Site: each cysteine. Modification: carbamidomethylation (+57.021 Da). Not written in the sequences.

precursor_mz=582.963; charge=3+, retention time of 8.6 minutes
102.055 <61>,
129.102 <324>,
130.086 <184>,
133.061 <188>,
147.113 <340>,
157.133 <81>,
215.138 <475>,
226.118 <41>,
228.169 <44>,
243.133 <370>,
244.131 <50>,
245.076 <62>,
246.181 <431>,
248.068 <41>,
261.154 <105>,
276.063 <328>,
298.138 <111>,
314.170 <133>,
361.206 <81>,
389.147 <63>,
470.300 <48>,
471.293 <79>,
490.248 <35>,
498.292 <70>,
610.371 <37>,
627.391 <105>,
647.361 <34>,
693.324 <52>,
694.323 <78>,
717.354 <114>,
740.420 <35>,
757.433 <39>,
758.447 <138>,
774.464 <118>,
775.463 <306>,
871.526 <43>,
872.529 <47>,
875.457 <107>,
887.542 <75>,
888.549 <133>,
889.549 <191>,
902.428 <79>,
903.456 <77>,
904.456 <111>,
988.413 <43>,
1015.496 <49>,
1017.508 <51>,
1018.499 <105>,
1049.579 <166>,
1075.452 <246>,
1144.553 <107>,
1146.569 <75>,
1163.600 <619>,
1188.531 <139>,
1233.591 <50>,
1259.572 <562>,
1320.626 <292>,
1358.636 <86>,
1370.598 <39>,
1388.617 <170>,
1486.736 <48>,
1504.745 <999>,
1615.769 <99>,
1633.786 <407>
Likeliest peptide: LEALSTERDEIEDVK
Chance of being right: 99%
Modifications: none
Explained intensity: 47%
Bonds covered: 11 of 14
Observed mass: 1745.867 Da
Annotation:
- 1504.745: y13
- 215.138: a2
- 246.181: y2
- 1633.786: y14
- 243.133: b2
- 147.113: y1
- 129.102: y1-H2O
- 1320.626: y11
- 130.086: y1-NH3
- 314.170: b3
- 717.354: y12^2
- 1144.553: b10
- 1615.769: y14-H2O
- 361.206: y3
- 245.076: internal DE
- 102.055: Imm-E
- 1233.591: y10
- 1015.496: b9
- 1486.736: y13-H2O
- 228.169: y2-H2O
- 490.248: y4

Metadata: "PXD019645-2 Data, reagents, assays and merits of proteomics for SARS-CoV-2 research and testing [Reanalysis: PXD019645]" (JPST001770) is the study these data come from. The digestion used trypsin. Analysis was carried out on Orbitrap Fusion Lumos.